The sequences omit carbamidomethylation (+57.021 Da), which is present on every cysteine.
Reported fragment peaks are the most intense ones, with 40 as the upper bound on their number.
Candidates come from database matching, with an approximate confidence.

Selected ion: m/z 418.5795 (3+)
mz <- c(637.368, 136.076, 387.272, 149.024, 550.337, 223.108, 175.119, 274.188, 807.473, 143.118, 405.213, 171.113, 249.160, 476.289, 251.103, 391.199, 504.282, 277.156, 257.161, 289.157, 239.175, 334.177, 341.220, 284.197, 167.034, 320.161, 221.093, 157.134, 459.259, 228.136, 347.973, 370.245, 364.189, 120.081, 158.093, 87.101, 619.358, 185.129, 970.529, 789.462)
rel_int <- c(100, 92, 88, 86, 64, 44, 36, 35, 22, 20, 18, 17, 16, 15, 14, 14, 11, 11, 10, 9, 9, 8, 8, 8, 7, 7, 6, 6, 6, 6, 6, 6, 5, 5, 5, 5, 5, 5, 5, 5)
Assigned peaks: imm Y (136.08), a2 (143.12), internal AL-CO (157.13), y1-NH3 (158.09), b2 (171.11), y1 (175.12), internal AL (185.13), internal YG (221.09), internal SY-CO (223.11), internal LY-CO (249.16), internal SY (251.10), y2-NH3 (257.16), y2 (274.19), internal LY (277.16), b3 (284.20), internal LYG (334.18), internal ISY (364.19), y3-NH3 (370.25), y3 (387.27), internal ALYG (405.21), a5 (476.29), b5 (504.28), y4 (550.34), y5-H2O (619.36), y5 (637.37), y7-H2O (789.46), y7 (807.47), y8 (970.53)
Potential peptides: {"VALYGISYLVR": "99%"}
Modifications: none
Calculated mass: 1252.7180 Da
Precursor error: -1.0 ppm
Bond coverage: 9 of 10
Measured neutral mass: 1252.717 Da
Order taken from the database: V1-A2

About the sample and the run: Taxon: Enterobacter cloacae. Sample conditions: strain: ATCC 23355; material: cell lysate; extract: streptavidin enrichment of click-labelled proteins. enzyme=trypsin. Measurements were performed with Q Exactive Plus as the instrument. Processing: isotope clusters collapsed and converted to charge 1; other peaks left as measured.